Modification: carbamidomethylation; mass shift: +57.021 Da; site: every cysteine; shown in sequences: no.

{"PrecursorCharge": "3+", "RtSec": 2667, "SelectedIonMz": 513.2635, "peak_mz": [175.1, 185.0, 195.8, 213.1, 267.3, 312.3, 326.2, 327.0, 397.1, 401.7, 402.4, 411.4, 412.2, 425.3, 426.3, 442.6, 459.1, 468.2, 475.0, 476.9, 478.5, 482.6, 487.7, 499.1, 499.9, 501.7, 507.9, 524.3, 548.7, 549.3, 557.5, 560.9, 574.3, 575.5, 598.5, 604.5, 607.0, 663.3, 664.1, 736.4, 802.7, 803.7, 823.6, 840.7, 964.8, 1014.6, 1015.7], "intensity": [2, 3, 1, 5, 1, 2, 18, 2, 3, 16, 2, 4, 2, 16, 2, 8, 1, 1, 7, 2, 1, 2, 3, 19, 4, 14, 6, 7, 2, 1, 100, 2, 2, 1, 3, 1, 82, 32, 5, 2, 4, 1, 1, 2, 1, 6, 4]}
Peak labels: y3 411.4 | y6 802.7 | y6++ 401.7 | y8 1014.6 | y8++ 507.9 | y9++ 557.5 | y10++ 607.0 | y11++ 663.3 | b2 213.1 | b3 326.2 | b4 425.3 | b5 524.3 | b7 736.4 | a2 185.0 | y8-H2O++ or y8-NH3++ 499.1 | y3 isotope 412.2 | b4 isotope 426.3 | y6 isotope 803.7 | y8 isotope 1015.7
Sequence: DPIVVPDNNYVHR, probability 99%
Mass error: +0.1 ppm
Intensity explained: 80%
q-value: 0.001
Order taken from the database: D1-P2, P6-D7, N8-Y10, V11-R13

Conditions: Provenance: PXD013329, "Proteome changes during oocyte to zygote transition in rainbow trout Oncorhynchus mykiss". The sample material stems from Oncorhynchus mykiss. The study measures proteome changes in rainbow trout eggs across the oocyte-to-zygote transition using label-free quantification. Eggs from six females were sampled unfertilized and at 50 min, 200 min and 15 h after fertilization. Recorded for this sample: material: egg; extract: 1% SDS lysate, in-gel trypsin digest. For digestion, trypsin was used. Which instrument and fragmentation? LTQ Orbitrap Elite and CID. Fragment masses are of low resolution, good to about 0.5 m/z.